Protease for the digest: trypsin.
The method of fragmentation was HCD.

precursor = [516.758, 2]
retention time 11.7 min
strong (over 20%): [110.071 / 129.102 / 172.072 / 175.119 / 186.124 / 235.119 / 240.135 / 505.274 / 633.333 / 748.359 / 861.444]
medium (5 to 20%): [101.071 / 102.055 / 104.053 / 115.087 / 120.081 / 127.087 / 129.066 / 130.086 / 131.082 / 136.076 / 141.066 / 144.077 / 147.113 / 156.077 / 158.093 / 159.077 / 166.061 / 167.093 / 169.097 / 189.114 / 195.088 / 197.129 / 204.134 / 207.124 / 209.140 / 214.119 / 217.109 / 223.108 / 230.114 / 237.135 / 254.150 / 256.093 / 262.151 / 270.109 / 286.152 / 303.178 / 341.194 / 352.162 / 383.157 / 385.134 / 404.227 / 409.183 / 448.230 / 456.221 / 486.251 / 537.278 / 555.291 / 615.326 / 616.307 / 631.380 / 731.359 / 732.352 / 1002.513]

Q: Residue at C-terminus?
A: Residue: arginine (R).

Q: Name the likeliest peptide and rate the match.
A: [Carbamyl]-QLDQTTQR [0.90]

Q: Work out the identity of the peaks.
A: 101.071 is imm(Q), 144.077 is a1, 158.093 is y1-NH3, 172.072 is b1, 175.119 is y1, 286.152 is y2-NH3, 303.178 is y2, 383.157 is b3-NH3, 404.227 is y3, 505.274 is y4, 615.326 is y5-H2O, 616.307 is y5-NH3, 633.333 is y5, 748.359 is y6, 861.444 is y7

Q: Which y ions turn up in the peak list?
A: y1, y2, y3, y4, y5, y6 and y7.